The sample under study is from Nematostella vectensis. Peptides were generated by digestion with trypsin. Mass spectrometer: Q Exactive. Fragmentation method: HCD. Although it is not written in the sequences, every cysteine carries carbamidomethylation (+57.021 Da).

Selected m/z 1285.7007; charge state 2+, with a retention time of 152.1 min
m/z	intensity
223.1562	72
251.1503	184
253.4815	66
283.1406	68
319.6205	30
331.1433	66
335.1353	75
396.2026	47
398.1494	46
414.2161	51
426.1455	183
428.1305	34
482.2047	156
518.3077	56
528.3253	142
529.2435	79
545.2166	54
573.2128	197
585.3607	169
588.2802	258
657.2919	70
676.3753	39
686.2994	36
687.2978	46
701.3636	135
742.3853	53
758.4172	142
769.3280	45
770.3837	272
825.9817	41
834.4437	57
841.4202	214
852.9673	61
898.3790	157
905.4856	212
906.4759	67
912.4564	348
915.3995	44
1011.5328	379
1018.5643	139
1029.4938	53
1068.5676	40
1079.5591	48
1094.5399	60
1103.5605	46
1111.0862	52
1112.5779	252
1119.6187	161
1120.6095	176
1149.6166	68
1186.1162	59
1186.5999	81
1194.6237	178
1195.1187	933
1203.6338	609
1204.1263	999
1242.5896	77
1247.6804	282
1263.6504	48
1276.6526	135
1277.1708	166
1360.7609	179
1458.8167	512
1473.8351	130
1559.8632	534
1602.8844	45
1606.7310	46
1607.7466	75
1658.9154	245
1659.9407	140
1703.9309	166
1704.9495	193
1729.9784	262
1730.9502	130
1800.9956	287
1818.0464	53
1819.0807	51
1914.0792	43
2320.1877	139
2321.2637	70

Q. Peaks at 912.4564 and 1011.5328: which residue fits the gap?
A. Between the peaks lies a gap of 99.0764, matching valine (V), for which the residue mass is 99.0684.

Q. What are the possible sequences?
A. HLYDQLAAVTPIVMALSAGTPVFR
Probability: 90%
Competing matches: nothing close

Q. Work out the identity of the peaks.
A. 518.3077 y4, 676.3753 y6, 834.4437 y8, 1018.5643 y10, 1149.6166 y11, 1458.8167 y14, 1559.8632 y15, 1658.9154 y16, 1729.9784 y17, 1800.9956 y18, 1914.0792 y19, 251.1503 b2, 414.2161 b3, 529.2435 b4, 657.2919 b5, 770.3837 b6, 841.4202 b7, 912.4564 b8, 1011.5328 b9, 1112.5779 b10, 396.2026 b3-H2O, 223.1562 a2, 742.3853 a6, 1277.1708 p-NH3(2+)

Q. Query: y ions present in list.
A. y4, y6, y8, y10, y11, y14, y15, y16, y17, y18 and y19.

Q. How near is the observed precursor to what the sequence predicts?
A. By calculation the m/z is 1285.6936, which means an error of +5.5 ppm.

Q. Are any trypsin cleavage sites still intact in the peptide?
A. No, none.